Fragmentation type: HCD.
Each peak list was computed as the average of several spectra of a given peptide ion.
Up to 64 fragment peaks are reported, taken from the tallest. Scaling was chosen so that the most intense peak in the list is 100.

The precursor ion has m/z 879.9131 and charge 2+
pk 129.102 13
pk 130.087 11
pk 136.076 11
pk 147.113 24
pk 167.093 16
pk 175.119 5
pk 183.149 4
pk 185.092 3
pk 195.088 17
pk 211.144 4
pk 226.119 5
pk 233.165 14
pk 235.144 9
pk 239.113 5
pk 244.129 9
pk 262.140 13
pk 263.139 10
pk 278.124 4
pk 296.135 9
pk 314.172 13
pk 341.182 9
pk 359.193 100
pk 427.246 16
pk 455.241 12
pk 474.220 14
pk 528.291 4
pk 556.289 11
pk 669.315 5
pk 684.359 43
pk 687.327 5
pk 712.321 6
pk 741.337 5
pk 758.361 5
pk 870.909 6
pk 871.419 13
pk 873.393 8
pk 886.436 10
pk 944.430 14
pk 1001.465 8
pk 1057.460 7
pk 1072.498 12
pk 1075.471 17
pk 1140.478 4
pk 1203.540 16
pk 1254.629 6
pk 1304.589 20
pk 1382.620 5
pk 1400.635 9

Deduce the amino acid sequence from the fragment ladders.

With a charge of 2+, the precursor at m/z 879.9131 amounts to 1757.812 Da as a neutral molecule.

In the y series, reading runs from the C-terminus and begins at water plus a proton (19.018):
y1 147.113: +128.095 = K
y2 262.140: +115.027 = D
y3 359.193: +97.053 = P
y4 474.220: +115.027 = D
y6 684.359: +210.139 = tentatively L/I + P, order unknown
y8 886.436: +202.077 = tentatively A + M, or C + V, or D + S, or T + T, order unknown
y9 1001.465: +115.029 = D
y10 1072.498: +71.033 = A
y11 1203.540: +131.042 = M
y12 1304.589: +101.049 = T
Beyond the last y ion, up to the whole peptide (MH+): 454.23 = residues not identified by this step

b series | from N-terminus | start H+ (1.007):
b ion 455.241: +454.234 = residues not identified by this step
b ion 556.289: +101.048 = T
b ion 687.327: +131.038 = M
b ion 758.361: +71.034 = A
b ion 873.393: +115.032 = D
b ion 944.430: +71.037 = A
b ion 1075.471: +131.041 = M
b ion 1400.635: +325.164 = residues not identified by this step
Gap between the last b ion and the whole peptide (MH+, less water): 340.17 = residues not identified by this step

These steps get as far as (454.234 Da)TMADAM(210.139 Da)DPDK, leaving the gaps open.

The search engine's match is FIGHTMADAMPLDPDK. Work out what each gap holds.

454.234 = FIGH (calculated 454.233)
210.139 = PL (calculated 210.137)
Whole peptide: calculated 1757.812 Da, measured 1757.812.

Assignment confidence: 99%
Ions assigned: 359.193 is y3; 684.359 is y6; 147.113 is y1; 1304.589 is y12; 195.088 is int. GH; 1075.471 is b10; 167.093 is int. GH-CO; 1203.540 is y11; 427.246 is a4; 944.430 is b9; 474.220 is y4; 233.165 is a2; 262.140 is y2; 129.102 is y1-H2O; 871.419 is prec-H2O++ isotope; 455.241 is b4; 1072.498 is y10; 556.289 is b5; 130.087 is y1-NH3; 886.436 is y8; 1400.635 is b13; 296.135 is int. GHT; 341.182 is y3-H2O; 244.129 is y2-H2O; 1001.465 is y9; 873.393 is b8; 1057.460 is b10-H2O; 870.909 is prec-H2O++; 712.321 is y13-H2O++; 687.327 is b6; 1382.620 is b13-H2O; 758.361 is b7; 239.113 is int. HT; 669.315 is b6-H2O; 278.124 is int. GHT-H2O; 211.144 is int. PL; 183.149 is int. PL-CO; 528.291 is a5